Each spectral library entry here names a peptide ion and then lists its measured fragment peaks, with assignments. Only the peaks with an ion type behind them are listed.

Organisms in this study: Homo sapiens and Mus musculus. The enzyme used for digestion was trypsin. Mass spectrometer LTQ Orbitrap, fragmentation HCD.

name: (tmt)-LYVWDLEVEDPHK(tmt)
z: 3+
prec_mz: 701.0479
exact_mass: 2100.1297
ions:
- mz: 376.276
  intensity: 100
  ion: "y1+"
- mz: 906.492
  intensity: 99
  ion: "b5+"
- mz: 230.170
  intensity: 79
  ion: "intact tag"
- mz: 610.387
  intensity: 78
  ion: "y3+"
- mz: 257.171
  intensity: 68
  ion: "y2++"
- mz: 605.385
  intensity: 57
  ion: "b3+"
- mz: 506.317
  intensity: 52
  ion: "b2+"
- mz: 513.334
  intensity: 44
  ion: "y2+"
- mz: 305.697
  intensity: 35
  ion: "y3++"
- mz: 343.254
  intensity: 31
  ion: "b1+"
- mz: 1148.617
  intensity: 22
  ion: "b7+"
- mz: 235.118
  intensity: 18
  ion: "internal PH"
- mz: 159.091
  intensity: 17
  ion: "Imm-W"
- mz: 1019.576
  intensity: 17
  ion: "b6+"
- mz: 110.071
  intensity: 16
  ion: "Imm-H"
- mz: 201.123
  intensity: 15
  ion: "internal DL-CO"
- mz: 791.464
  intensity: 13
  ion: "b4+"
- mz: 315.259
  intensity: 11
  ion: "a1+"
- mz: 302.113
  intensity: 10
  ion: "internal WD"
- mz: 577.391
  intensity: 9
  ion: "a3+"
- mz: 229.118
  intensity: 9
  ion: "internal DL"
- mz: 136.075
  intensity: 8
  ion: "Imm-Y"
- mz: 207.123
  intensity: 7
  ion: "internal PH-CO"
- mz: 478.323
  intensity: 7
  ion: "a2+"
- mz: 243.133
  intensity: 6
  ion: "internal LE"
- mz: 854.456
  intensity: 5
  ion: "y5+"
- mz: 725.414
  intensity: 5
  ion: "y4+"
- mz: 763.470
  intensity: 4
  ion: "a4+"
- mz: 358.160
  intensity: 3
  ion: "internal DLE"
- mz: 1120.619
  intensity: 3
  ion: "a7+"
- mz: 245.076
  intensity: 3
  ion: "internal ED"
- mz: 215.138
  intensity: 3
  ion: "internal LE-CO"
- mz: 213.086
  intensity: 3
  ion: "internal DP"
- mz: 953.525
  intensity: 3
  ion: "y6+"
- mz: 991.581
  intensity: 3
  ion: "a6+"
- mz: 401.181
  intensity: 3
  ion: "internal VWD"
ID confidence: 99%

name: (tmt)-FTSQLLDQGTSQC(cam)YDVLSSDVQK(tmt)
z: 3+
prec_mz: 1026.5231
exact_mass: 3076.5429
ions:
- mz: 806.460
  intensity: 100
  ion: "b5+"
- mz: 693.376
  intensity: 99
  ion: "b4+"
- mz: 1034.570
  intensity: 83
  ion: "b7+"
- mz: 230.170
  intensity: 65
  ion: "intact tag"
- mz: 892.492
  intensity: 62
  ion: "y6+"
- mz: 919.543
  intensity: 52
  ion: "b6+"
- mz: 376.275
  intensity: 52
  ion: "y1+"
- mz: 504.334
  intensity: 45
  ion: "y2+"
- mz: 603.402
  intensity: 42
  ion: "y3+"
- mz: 1005.576
  intensity: 38
  ion: "y7+"
- mz: 805.460
  intensity: 32
  ion: "y5+"
- mz: 439.127
  intensity: 30
  ion: "internal C(cam)YD"
- mz: 377.238
  intensity: 28
  ion: "b1+"
- mz: 1162.628
  intensity: 25
  ion: "b8+"
- mz: 1219.659
  intensity: 23
  ion: "b9+"
- mz: 665.381
  intensity: 22
  ion: "a4+"
- mz: 565.317
  intensity: 20
  ion: "b3+"
- mz: 778.464
  intensity: 19
  ion: "a5+"
- mz: 478.286
  intensity: 18
  ion: "b2+"
- mz: 718.428
  intensity: 17
  ion: "y4+"
- mz: 296.106
  intensity: 15
  ion: "internal C(cam)Y-CO"
- mz: 675.365
  intensity: 13
  ion: "b4-H2O+"
- mz: 216.097
  intensity: 12
  ion: "internal SQ"
- mz: 487.307
  intensity: 11
  ion: "y2-NH3+"
- mz: 349.243
  intensity: 11
  ion: "a1+"
- mz: 1104.644
  intensity: 10
  ion: "y8+"
- mz: 136.075
  intensity: 8
  ion: "Imm-Y"
- mz: 324.101
  intensity: 8
  ion: "internal C(cam)Y"
- mz: 279.097
  intensity: 7
  ion: "internal YD"
- mz: 1320.696
  intensity: 7
  ion: "b10+"
- mz: 244.092
  intensity: 6
  ion: "internal DQ"
- mz: 547.307
  intensity: 6
  ion: "b3-H2O+"
- mz: 376.128
  intensity: 6
  ion: "internal SQC(cam)"
- mz: 1382.733
  intensity: 6
  ion: "y10+"
- mz: 133.043
  intensity: 6
  ion: "Imm-C(cam)"
- mz: 290.098
  intensity: 6
  ion: "internal SSD"
- mz: 201.123
  intensity: 5
  ion: "internal LS"
- mz: 891.549
  intensity: 5
  ion: "a6+"
- mz: 1302.686
  intensity: 5
  ion: "b10-H2O+"
- mz: 1134.635
  intensity: 5
  ion: "a8+"
- mz: 1292.698
  intensity: 5
  ion: "a10+"
- mz: 198.087
  intensity: 5
  ion: "internal SQ-H2O"
- mz: 987.564
  intensity: 4
  ion: "y7-H2O+"
- mz: 1389.716
  intensity: 4
  ion: "b11-H2O+"
- mz: 874.482
  intensity: 4
  ion: "y6-H2O+"
- mz: 450.291
  intensity: 4
  ion: "a2+"
- mz: 187.107
  intensity: 4
  ion: "internal DV-CO"
- mz: 229.118
  intensity: 4
  ion: "internal LD"
- mz: 537.322
  intensity: 4
  ion: "a3+"
- mz: 486.323
  intensity: 4
  ion: "y2-H2O+"
- mz: 1017.546
  intensity: 4
  ion: "b7-NH3+"
- mz: 1542.762
  intensity: 3
  ion: "y11+"
- mz: 301.113
  intensity: 3
  ion: "internal DQG"
- mz: 215.102
  intensity: 3
  ion: "internal DV"
- mz: 272.087
  intensity: 3
  ion: "internal SSD-H2O"
- mz: 378.166
  intensity: 3
  ion: "internal YDV"
- mz: 1016.561
  intensity: 3
  ion: "b7-H2O+"
- mz: 289.096
  intensity: 3
  ion: "internal QC(cam)"
- mz: 159.076
  intensity: 3
  ion: "internal GT"
- mz: 789.435
  intensity: 3
  ion: "b5-NH3+"
- mz: 788.445
  intensity: 3
  ion: "b5-H2O+"
ID confidence: 99%

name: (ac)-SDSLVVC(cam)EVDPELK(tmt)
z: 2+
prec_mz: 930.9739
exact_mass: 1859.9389
ions:
- mz: 715.454
  intensity: 100
  ion: "y4+"
- mz: 314.098
  intensity: 81
  ion: "b3-H2O+"
- mz: 427.182
  intensity: 47
  ion: "b4-H2O+"
- mz: 332.108
  intensity: 39
  ion: "b3+"
- mz: 445.192
  intensity: 33
  ion: "b4+"
- mz: 376.276
  intensity: 24
  ion: "y1+"
- mz: 489.360
  intensity: 21
  ion: "y2+"
- mz: 230.170
  intensity: 19
  ion: "intact tag"
- mz: 304.113
  intensity: 14
  ion: "a3+"
- mz: 227.066
  intensity: 13
  ion: "b2-H2O+"
- mz: 185.055
  intensity: 11
  ion: "internal DS-H2O"
- mz: 830.481
  intensity: 11
  ion: "y5+"
- mz: 544.260
  intensity: 11
  ion: "b5+"
- mz: 290.080
  intensity: 8
  ion: "internal C(cam)E"
- mz: 389.148
  intensity: 7
  ion: "internal VC(cam)E"
- mz: 1218.620
  intensity: 5
  ion: "y8+"
- mz: 245.076
  intensity: 5
  ion: "b2+"
- mz: 417.197
  intensity: 5
  ion: "a4+"
- mz: 618.402
  intensity: 4
  ion: "y3+"
- mz: 260.106
  intensity: 4
  ion: "internal VC(cam)"
- mz: 227.102
  intensity: 4
  ion: "internal PE"
- mz: 1317.687
  intensity: 3
  ion: "y9+"
- mz: 262.085
  intensity: 3
  ion: "internal C(cam)E-CO"
- mz: 504.175
  intensity: 3
  ion: "internal C(cam)EVD"
- mz: 1058.590
  intensity: 3
  ion: "y7+"
- mz: 697.444
  intensity: 2
  ion: "y4-H2O+"
- mz: 133.043
  intensity: 2
  ion: "Imm-C(cam)"
- mz: 175.071
  intensity: 2
  ion: "internal DS-CO"
- mz: 201.123
  intensity: 2
  ion: "internal SL"
- mz: 342.129
  intensity: 2
  ion: "internal DPE"
- mz: 600.391
  intensity: 2
  ion: "y3-H2O+"
- mz: 359.174
  intensity: 2
  ion: "internal VVC(cam)"
- mz: 340.186
  intensity: 1
  ion: "internal PEL"
- mz: 199.107
  intensity: 1
  ion: "internal PE-CO"
- mz: 203.066
  intensity: 1
  ion: "internal DS"
- mz: 526.250
  intensity: 1
  ion: "b5-H2O+"
- mz: 643.328
  intensity: 1
  ion: "b6+"
- mz: 812.468
  intensity: 1
  ion: "y5-H2O+"
ID confidence: 99%

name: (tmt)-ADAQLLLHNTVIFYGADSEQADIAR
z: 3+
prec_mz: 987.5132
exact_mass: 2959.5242
ions:
- mz: 841.496
  intensity: 100
  ion: "b6+"
- mz: 728.412
  intensity: 95
  ion: "b5+"
- mz: 615.328
  intensity: 75
  ion: "b4+"
- mz: 954.579
  intensity: 71
  ion: "b7+"
- mz: 110.071
  intensity: 49
  ion: "Imm-H"
- mz: 359.239
  intensity: 35
  ion: "y3+"
- mz: 889.434
  intensity: 35
  ion: "y8+"
- mz: 230.170
  intensity: 30
  ion: "intact tag"
- mz: 1442.648
  intensity: 29
  ion: "y13+"
- mz: 603.344
  intensity: 23
  ion: "b9++"
- mz: 175.118
  intensity: 22
  ion: "y1+"
- mz: 644.862
  intensity: 21
  ion: "b10-H2O++"
- mz: 1132.518
  intensity: 21
  ion: "y11+"
- mz: 252.108
  intensity: 20
  ion: "internal HN"
- mz: 653.868
  intensity: 20
  ion: "b10++"
- mz: 1295.581
  intensity: 18
  ion: "y12+"
- mz: 1555.733
  intensity: 18
  ion: "y14+"
- mz: 416.234
  intensity: 17
  ion: "b2+"
- mz: 546.323
  intensity: 15
  ion: "b8++"
- mz: 487.270
  intensity: 13
  ion: "b3+"
- mz: 700.417
  intensity: 13
  ion: "a5+"
- mz: 813.500
  intensity: 11
  ion: "a6+"
- mz: 673.361
  intensity: 10
  ion: "y6+"
- mz: 587.334
  intensity: 9
  ion: "a4+"
- mz: 120.081
  intensity: 7
  ion: "Imm-F"
- mz: 251.149
  intensity: 7
  ion: "internal LH"
- mz: 335.146
  intensity: 7
  ion: "internal HNT-H2O"
- mz: 136.075
  intensity: 6
  ion: "Imm-Y"
- mz: 926.586
  intensity: 6
  ion: "a7+"
- mz: 353.156
  intensity: 6
  ion: "internal HNT"
- mz: 1004.460
  intensity: 6
  ion: "y9+"
- mz: 1654.801
  intensity: 5
  ion: "y15+"
- mz: 246.155
  intensity: 5
  ion: "y2+"
- mz: 229.129
  intensity: 5
  ion: "y2-NH3+"
- mz: 1755.852
  intensity: 5
  ion: "y16+"
- mz: 1075.496
  intensity: 5
  ion: "y10+"
- mz: 694.396
  intensity: 4
  ion: "b11-H2O++"
- mz: 301.207
  intensity: 4
  ion: "b1+"
- mz: 216.097
  intensity: 4
  ion: "internal NT"
- mz: 457.239
  intensity: 4
  ion: "y4-NH3+"
- mz: 460.167
  intensity: 4
  ion: "internal DSEQ"
- mz: 545.303
  intensity: 4
  ion: "y5+"
- mz: 474.266
  intensity: 4
  ion: "y4+"
- mz: 703.402
  intensity: 4
  ion: "b11++"
- mz: 759.944
  intensity: 4
  ion: "b12++"
- mz: 1869.889
  intensity: 4
  ion: "y17+"
- mz: 223.155
  intensity: 4
  ion: "internal LH-CO"
- mz: 365.192
  intensity: 3
  ion: "internal LHN"
- mz: 158.092
  intensity: 3
  ion: "y1-NH3+"
- mz: 342.213
  intensity: 3
  ion: "y3-NH3+"
- mz: 201.123
  intensity: 3
  ion: "internal TV"
- mz: 315.129
  intensity: 3
  ion: "internal DAQ"
- mz: 345.140
  intensity: 3
  ion: "internal SEQ"
- mz: 200.102
  intensity: 3
  ion: "internal AQ"
- mz: 452.225
  intensity: 3
  ion: "internal HNTV"
- mz: 273.212
  intensity: 3
  ion: "a1+"
- mz: 802.404
  intensity: 3
  ion: "y7+"
- mz: 407.155
  intensity: 3
  ion: "internal YGAD"
ID confidence: 99%

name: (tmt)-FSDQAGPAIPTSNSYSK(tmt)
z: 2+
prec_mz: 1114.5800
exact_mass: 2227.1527
ions:
- mz: 579.296
  intensity: 100
  ion: "b3+"
- mz: 230.170
  intensity: 76
  ion: "intact tag"
- mz: 1112.575
  intensity: 71
  ion: "y8+"
- mz: 1003.502
  intensity: 49
  ion: "b8+"
- mz: 707.355
  intensity: 45
  ion: "b4+"
- mz: 835.413
  intensity: 42
  ion: "b6+"
- mz: 975.507
  intensity: 37
  ion: "a8+"
- mz: 778.391
  intensity: 35
  ion: "b5+"
- mz: 463.307
  intensity: 24
  ion: "y2+"
- mz: 376.276
  intensity: 20
  ion: "y1+"
- mz: 377.238
  intensity: 18
  ion: "b1+"
- mz: 1116.587
  intensity: 16
  ion: "b9+"
- mz: 1088.590
  intensity: 15
  ion: "a9+"
- mz: 713.401
  intensity: 14
  ion: "y4+"
- mz: 932.466
  intensity: 14
  ion: "b7+"
- mz: 679.360
  intensity: 14
  ion: "a4+"
- mz: 750.396
  intensity: 13
  ion: "a5+"
- mz: 626.370
  intensity: 13
  ion: "y3+"
- mz: 349.243
  intensity: 13
  ion: "a1+"
- mz: 914.476
  intensity: 13
  ion: "y6+"
- mz: 464.270
  intensity: 11
  ion: "b2+"
- mz: 827.444
  intensity: 9
  ion: "y5+"
- mz: 1094.565
  intensity: 8
  ion: "y8-H2O+"
- mz: 226.118
  intensity: 7
  ion: "internal AGP"
- mz: 1095.551
  intensity: 7
  ion: "y8-NH3+"
- mz: 1225.657
  intensity: 7
  ion: "y9+"
- mz: 1450.769
  intensity: 6
  ion: "y12+"
- mz: 1015.524
  intensity: 5
  ion: "y7+"
- mz: 169.097
  intensity: 5
  ion: "internal PA"
- mz: 436.275
  intensity: 5
  ion: "a2+"
- mz: 1393.745
  intensity: 4
  ion: "y11+"
- mz: 297.155
  intensity: 4
  ion: "internal AGPA"
- mz: 561.285
  intensity: 4
  ion: "b3-H2O+"
- mz: 400.182
  intensity: 4
  ion: "internal PTSN"
- mz: 985.489
  intensity: 3
  ion: "b8-H2O+"
- mz: 155.081
  intensity: 3
  ion: "internal GP"
- mz: 817.401
  intensity: 3
  ion: "b6-H2O+"
- mz: 760.379
  intensity: 3
  ion: "b5-H2O+"
- mz: 171.112
  intensity: 3
  ion: "internal PT-CO"
- mz: 810.418
  intensity: 3
  ion: "y5-NH3+"
- mz: 136.075
  intensity: 2
  ion: "Imm-Y"
- mz: 487.214
  intensity: 2
  ion: "internal PTSNS"
- mz: 199.107
  intensity: 2
  ion: "internal PT"
- mz: 807.417
  intensity: 2
  ion: "a6+"
- mz: 331.124
  intensity: 2
  ion: "internal SDQ"
- mz: 1296.687
  intensity: 2
  ion: "y10+"
- mz: 986.479
  intensity: 2
  ion: "b8-NH3+"
- mz: 445.296
  intensity: 2
  ion: "y2-H2O+"
ID confidence: 99%